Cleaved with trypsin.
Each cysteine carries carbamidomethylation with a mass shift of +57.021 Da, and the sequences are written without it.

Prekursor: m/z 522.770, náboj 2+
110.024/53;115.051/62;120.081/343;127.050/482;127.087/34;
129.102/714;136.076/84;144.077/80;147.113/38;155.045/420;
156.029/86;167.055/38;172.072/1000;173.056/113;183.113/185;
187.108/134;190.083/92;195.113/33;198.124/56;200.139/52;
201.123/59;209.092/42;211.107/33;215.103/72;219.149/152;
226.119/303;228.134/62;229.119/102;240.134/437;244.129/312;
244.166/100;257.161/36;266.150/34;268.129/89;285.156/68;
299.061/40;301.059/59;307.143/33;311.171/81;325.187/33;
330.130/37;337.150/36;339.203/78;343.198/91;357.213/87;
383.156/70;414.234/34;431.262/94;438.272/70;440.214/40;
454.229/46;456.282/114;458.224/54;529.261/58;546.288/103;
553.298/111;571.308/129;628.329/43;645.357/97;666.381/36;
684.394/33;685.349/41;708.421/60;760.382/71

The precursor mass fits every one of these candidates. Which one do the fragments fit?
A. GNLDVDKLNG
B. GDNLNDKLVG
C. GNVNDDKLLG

The peptide is GNLDVDKLNG (A). Count the b and y ions that match: 7 for A, 2 for B and 1 for C.

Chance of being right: 99%
Peak annotations:
- 190.083: y2
- 431.262: y4
- 546.288: y5
- 645.357: y6
- 760.382: y7
- 172.072: b2
- 285.156: b3
- 173.056: y2-NH3
- 414.234: y4-NH3
- 529.261: y5-NH3
- 628.329: y6-NH3
- 155.045: b2-NH3
- 268.129: b3-NH3
- 383.156: b4-NH3
- 144.077: a2
- 257.161: a3
- 330.130: DVD internal
- 343.198: VDK internal
- 357.213: DKL internal
- 456.282: VDKL internal
- 458.224: DVDK internal